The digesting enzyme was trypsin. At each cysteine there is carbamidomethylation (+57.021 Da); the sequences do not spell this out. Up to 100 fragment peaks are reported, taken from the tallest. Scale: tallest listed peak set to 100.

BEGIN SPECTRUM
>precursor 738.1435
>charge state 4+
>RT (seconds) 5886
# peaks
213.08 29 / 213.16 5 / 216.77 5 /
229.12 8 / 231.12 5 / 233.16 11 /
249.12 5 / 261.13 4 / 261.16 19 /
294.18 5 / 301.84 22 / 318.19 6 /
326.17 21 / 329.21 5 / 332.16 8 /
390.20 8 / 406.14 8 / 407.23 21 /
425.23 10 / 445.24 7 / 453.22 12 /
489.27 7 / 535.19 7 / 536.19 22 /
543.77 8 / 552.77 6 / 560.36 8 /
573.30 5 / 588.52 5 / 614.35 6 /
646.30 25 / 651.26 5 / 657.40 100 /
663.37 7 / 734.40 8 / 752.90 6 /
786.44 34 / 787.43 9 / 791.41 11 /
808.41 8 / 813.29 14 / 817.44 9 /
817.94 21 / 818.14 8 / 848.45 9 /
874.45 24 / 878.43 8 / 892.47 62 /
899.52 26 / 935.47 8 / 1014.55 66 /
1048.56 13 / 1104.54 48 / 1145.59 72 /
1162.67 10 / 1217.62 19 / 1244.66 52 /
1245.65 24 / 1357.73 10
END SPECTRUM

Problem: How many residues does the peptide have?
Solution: The peptide is 27 residues long.

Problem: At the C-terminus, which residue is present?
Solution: Lysine (K).

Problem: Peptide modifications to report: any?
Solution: None to report.

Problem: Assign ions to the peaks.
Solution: {"213.16": "LV internal", "229.12": "DL internal", "231.12": "VM internal", "233.16": "FI-CO internal", "261.16": "FI internal", "326.17": "PDL internal", "329.21": "y6++", "390.20": "EFI internal", "453.22": "b4", "489.27": "LVEF internal", "543.77": "b11-H2O++", "552.77": "b11++", "560.36": "y5", "573.30": "y10++", "657.40": "y6", "663.37": "b6", "734.40": "b7", "786.44": "y7", "791.41": "b8", "817.44": "y14++", "874.45": "b9-H2O", "892.47": "b9", "899.52": "y8", "1014.55": "y9", "1104.54": "b11", "1145.59": "y10", "1217.62": "b12", "1244.66": "y11", "1357.73": "y12"}

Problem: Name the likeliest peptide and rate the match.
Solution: APFHPLAGTPDLVEFIVMDIEPTGVRK (prob. 99%)